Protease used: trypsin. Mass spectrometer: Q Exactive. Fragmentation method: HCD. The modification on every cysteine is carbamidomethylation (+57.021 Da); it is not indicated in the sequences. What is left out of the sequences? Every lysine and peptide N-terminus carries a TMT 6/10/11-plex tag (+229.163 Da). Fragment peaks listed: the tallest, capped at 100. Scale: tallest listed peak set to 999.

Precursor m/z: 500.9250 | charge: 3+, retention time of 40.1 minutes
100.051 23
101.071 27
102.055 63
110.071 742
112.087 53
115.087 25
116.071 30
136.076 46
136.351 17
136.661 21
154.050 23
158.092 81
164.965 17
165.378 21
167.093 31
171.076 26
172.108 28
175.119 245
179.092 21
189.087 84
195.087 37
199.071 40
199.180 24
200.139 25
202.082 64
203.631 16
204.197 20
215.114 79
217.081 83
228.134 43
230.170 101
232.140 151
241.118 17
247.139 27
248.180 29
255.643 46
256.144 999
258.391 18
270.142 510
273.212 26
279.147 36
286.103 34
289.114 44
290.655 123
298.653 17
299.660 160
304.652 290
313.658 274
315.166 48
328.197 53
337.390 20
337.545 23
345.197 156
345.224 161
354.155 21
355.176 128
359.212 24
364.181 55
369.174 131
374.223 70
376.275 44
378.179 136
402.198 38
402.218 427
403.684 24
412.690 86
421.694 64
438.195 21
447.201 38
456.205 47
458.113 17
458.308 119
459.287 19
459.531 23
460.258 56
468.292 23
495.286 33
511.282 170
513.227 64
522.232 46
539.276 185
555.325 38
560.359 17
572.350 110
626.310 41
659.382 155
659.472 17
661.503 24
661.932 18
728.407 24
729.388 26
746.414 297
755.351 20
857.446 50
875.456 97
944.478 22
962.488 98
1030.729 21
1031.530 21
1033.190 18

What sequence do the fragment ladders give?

Since the precursor at m/z 500.9250 has charge 3+, its neutral mass is 1499.753 Da.

We read the y series from the C-terminus, starting from water plus a proton (19.018):
y1 175.119: +156.101 = R
y2 232.140: +57.021 = G
y3 345.224: +113.084 = L/I
y4 458.308: +113.084 = L/I
y5 572.350: +114.042 = N
y6 659.382: +87.032 = S
y7 746.414: +87.032 = S
y8 875.456: +129.042 = E
y9 962.488: +87.032 = S
Last y ion to whole peptide (MH+): 538.27 = an open gap

Stepping through the b ions from the N-terminus, beginning from a proton (1.007):
b1 345.197: +344.190 = D with the terminal +229.16
b2 402.218: +57.021 = G
b3 539.276: +137.058 = H
b4 626.310: +87.034 = S
b5 755.351: +129.041 = E

Assigned peptide DGHSESSNLIGR, theoretical mass 1499.753 Da. These steps cannot tell L from I.

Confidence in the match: confident, 99%
Peak identities: 102.055 is imm. E, 110.071 is imm. H, 112.087 is imm. R-NH3, 158.092 is y1-NH3, 167.093 is internal GH-CO, 175.119 is y1, 189.087 is internal SE-CO, 195.087 is internal GH, 199.071 is internal SE-H2O, 200.139 is internal NL-CO, 202.082 is internal SN, 215.114 is y2-NH3, 217.081 is internal SE, 228.134 is internal NL, 230.170 is intact tag, 232.140 is y2, 270.142 is b3 2+, 289.114 is internal SSN, 304.652 is b4-H2O 2+, 313.658 is b4 2+, 315.166 is internal SNL, 328.197 is y3-NH3, 345.197 is b1, 345.224 is y3, 369.174 is b5-H2O 2+, 374.223 is a2, 378.179 is b5 2+, 402.198 is internal SSNL, 402.218 is b2, 412.690 is b6-H2O 2+, 421.694 is b6 2+, 456.205 is b7-H2O 2+, 458.308 is y4, 511.282 is a3, 513.227 is b8-H2O 2+, 522.232 is b8 2+, 539.276 is b3, 555.325 is y5-NH3, 572.350 is y5, 626.310 is b4, 659.382 is y6, 728.407 is y7-H2O, 729.388 is y7-NH3, 746.414 is y7, 755.351 is b5, 857.446 is y8-H2O, 875.456 is y8, 944.478 is y9-H2O, 962.488 is y9